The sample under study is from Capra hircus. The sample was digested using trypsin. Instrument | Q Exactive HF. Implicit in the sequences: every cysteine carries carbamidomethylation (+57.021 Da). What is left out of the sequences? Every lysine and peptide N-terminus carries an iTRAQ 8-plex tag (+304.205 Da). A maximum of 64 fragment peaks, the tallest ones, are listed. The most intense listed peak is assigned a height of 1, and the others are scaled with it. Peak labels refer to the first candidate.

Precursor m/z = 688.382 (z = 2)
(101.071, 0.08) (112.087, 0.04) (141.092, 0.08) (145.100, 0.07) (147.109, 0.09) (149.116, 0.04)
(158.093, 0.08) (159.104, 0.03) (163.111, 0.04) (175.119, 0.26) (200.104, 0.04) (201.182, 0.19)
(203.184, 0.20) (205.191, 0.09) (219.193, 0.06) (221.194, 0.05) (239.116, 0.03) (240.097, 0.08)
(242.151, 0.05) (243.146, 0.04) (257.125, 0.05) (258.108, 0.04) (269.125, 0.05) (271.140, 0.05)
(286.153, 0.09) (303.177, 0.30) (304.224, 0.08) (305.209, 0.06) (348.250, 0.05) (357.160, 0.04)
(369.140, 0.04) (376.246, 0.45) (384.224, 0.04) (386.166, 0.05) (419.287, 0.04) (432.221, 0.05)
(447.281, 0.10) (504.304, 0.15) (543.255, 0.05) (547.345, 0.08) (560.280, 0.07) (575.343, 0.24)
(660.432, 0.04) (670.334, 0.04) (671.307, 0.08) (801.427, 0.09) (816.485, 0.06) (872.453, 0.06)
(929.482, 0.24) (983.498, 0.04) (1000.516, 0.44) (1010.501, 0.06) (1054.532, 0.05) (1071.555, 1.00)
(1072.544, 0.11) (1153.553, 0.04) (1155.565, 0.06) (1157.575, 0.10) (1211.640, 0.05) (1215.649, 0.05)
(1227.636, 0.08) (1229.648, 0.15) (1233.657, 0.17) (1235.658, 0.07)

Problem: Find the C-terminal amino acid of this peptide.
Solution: It is arginine (R).

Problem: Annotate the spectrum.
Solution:
101.071 → Q immonium
112.087 → R-17 immonium
158.093 → y1-17
175.119 → y1
200.104 → internal-AGA
240.097 → internal-QE-18
242.151 → internal-LQ
257.125 → internal-QQ
258.108 → internal-QE
286.153 → y2-17
303.177 → y2
348.250 → a1
376.246 → b1
386.166 → internal-QQE
419.287 → a2
432.221 → y3
447.281 → b2
504.304 → b3
543.255 → y4-17
560.280 → y4
575.343 → b4
670.334 → y5-18
671.307 → y5-17
801.427 → y6
816.485 → b6
872.453 → y7
929.482 → y8
983.498 → y9-17
1000.516 → y9

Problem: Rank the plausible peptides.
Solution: AAGALQQEQR (high, 99%)

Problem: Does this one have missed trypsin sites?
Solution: No, none.